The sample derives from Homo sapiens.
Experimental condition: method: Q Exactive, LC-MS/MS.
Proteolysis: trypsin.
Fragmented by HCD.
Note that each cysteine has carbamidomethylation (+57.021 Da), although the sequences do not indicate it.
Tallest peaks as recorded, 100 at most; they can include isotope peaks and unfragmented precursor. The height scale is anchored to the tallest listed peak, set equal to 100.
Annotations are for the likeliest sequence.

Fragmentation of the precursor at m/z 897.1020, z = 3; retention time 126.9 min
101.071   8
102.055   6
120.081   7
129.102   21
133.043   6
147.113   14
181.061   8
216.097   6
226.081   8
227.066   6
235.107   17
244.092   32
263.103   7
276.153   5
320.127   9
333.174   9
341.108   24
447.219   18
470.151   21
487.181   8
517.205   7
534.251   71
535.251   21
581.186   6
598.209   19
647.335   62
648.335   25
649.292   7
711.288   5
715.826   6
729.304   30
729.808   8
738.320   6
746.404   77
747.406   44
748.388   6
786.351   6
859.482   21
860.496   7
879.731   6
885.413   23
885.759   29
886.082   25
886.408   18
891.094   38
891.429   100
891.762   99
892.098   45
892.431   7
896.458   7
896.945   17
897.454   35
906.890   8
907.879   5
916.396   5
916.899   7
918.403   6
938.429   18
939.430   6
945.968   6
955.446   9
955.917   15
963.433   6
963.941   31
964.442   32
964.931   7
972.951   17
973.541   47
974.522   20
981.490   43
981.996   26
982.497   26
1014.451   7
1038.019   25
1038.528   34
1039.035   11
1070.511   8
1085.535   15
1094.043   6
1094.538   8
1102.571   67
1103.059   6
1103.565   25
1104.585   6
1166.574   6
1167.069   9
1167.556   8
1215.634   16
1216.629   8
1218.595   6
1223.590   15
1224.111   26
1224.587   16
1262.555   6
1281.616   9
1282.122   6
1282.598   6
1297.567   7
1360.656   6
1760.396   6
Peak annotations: a1 = 101.071, imm E = 102.055, y1-H2O = 129.102, imm C(cam) = 133.043, y1 = 147.113, a2 = 216.097, b2-H2O = 226.081, b2-NH3 = 227.066, b2 = 244.092, y2 = 276.153, y3 = 333.174, b3-NH3 = 341.108, y4 = 447.219, b4-NH3 = 470.151, b4 = 487.181, internal NCLE = 517.205, y5 = 534.251, y5 M+1 = 535.251, b5-NH3 = 598.209, y6 = 647.335, y6 M+1 = 648.335, b12-NH3 2+ = 649.292, b6-NH3 = 711.288, b13-NH3 2+ = 729.304, b13-NH3 2+ M+1 = 729.808, y7 = 746.404, y7 M+1 = 747.406, y8 = 859.482, precursor-H2O 3+ = 891.094, precursor-NH3 3+ = 891.429, precursor-NH3 3+ M+1 = 891.762, precursor-NH3 3+ M+2 = 892.098, precursor-NH3 3+ M+3 = 892.431, b16-H2O 2+ = 906.890, b8-NH3 = 938.429, b8-NH3 M+1 = 939.430, y17 2+ = 945.968, b8 = 955.446, b17-H2O 2+ = 963.433, b17-NH3 2+ = 963.941, b17-NH3 2+ M+1 = 964.442, y9 = 973.541, y18 2+ = 981.490, y18 2+ M+1 = 981.996, y18 2+ M+2 = 982.497, y19 2+ = 1038.019, y19 2+ M+1 = 1038.528, y19 2+ M+2 = 1039.035, y10-NH3 = 1085.535, y10 = 1102.571, y10 M+1 = 1103.565, y21 2+ = 1166.574, y21 2+ M+1 = 1167.069, y11 = 1215.634, y11 M+1 = 1216.629, y22 2+ = 1223.590, b12-NH3 = 1297.567
Top candidate: QDNEQLARSGTNCLENLVISNGEK
Probability: 99%
PTMs: only the fixed ones | Formula: C108H181N35O43S | Theoretical neutral mass: 2688.2773 Da | Precursor error: +2.5 ppm | Organism: Homo sapiens | Order not shown by the fragments: Q1-D2, S9-C13